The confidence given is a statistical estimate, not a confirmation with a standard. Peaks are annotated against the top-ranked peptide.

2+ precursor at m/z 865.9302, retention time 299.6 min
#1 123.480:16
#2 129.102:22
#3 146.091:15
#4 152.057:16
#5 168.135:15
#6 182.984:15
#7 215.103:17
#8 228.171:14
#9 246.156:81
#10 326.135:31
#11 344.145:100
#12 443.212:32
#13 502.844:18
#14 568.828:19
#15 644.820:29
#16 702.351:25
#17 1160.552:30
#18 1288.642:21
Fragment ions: 344.145 (b3), 246.156 (y2), 443.212 (b4), 326.135 (b3-H2O), 1160.552 (y10), 644.820 (y11++), 702.351 (y6), 1288.642 (y11), 215.103 (b2), 228.171 (int(VK))
Candidate: [+42.0106]-ATEVKLTEDQVNDAR, probability 90%
Modifications: acetylation on the N-terminus | Share of listed intensity explained: 74% | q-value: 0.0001 | Source protein: Fimbrin (TRIADDRAFT_59479, B3S5U5) | Position in protein: 2-16 | Stretches of unproven order: A1-T2, L6-D9, Q10-D13, A14-R15

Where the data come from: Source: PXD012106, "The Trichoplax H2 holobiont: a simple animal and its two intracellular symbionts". Sample source (organism): Trichoplax sp. H2. The sample: material: whole animals. Proteolysis: trypsin. The instrument was Q Exactive, and the fragmentation method was HCD.